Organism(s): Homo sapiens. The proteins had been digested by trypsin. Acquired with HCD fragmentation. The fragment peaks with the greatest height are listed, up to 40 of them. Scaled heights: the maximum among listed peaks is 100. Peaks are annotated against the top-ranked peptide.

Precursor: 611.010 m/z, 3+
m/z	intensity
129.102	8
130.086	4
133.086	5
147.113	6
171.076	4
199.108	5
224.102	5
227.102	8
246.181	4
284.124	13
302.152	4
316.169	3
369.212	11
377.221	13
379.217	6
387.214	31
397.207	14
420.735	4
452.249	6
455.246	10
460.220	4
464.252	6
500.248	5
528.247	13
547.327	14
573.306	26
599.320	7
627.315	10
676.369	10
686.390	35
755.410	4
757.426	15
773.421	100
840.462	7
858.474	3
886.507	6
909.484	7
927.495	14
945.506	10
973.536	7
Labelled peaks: 147.11: y1 | 246.18: y2 | 377.22: y3 | 547.33: y5 | 676.37: y6 | 773.42: y7 | 387.21: y7++ | 886.51: y8 | 973.54: y9 | 460.22: b4 | 573.31: b5 | 686.39: b6 | 757.43: b7 | 379.22: b7++ | 858.47: b8 | 945.51: b9 | 129.10: y1-H2O | 130.09: y1-NH3 | 755.41: y7-H2O | 840.46: b8-H2O | 420.74: b8-H2O++ | 927.50: b9-H2O | 464.25: b9-H2O++ | 199.11: internal PE-CO | 227.10: internal PE | 284.12: internal PEG | 302.15: internal GIM | 316.17: internal MAL | 397.21: internal LPEG | 528.25: internal PEGIM | 627.32: internal PEGIMV
Shortlist: {"KEMALLATSLPEGIMVK": "99%"}
PTMs: none | Chemical formula: C81H143N19O24S2 | Bonds covered: 12 of 16 | Protein match: (E3-independent) E2 ubiquitin-conjugating enzyme (UBE2O, Q9C0C9) | Precursor neutral mass: 1830.008 Da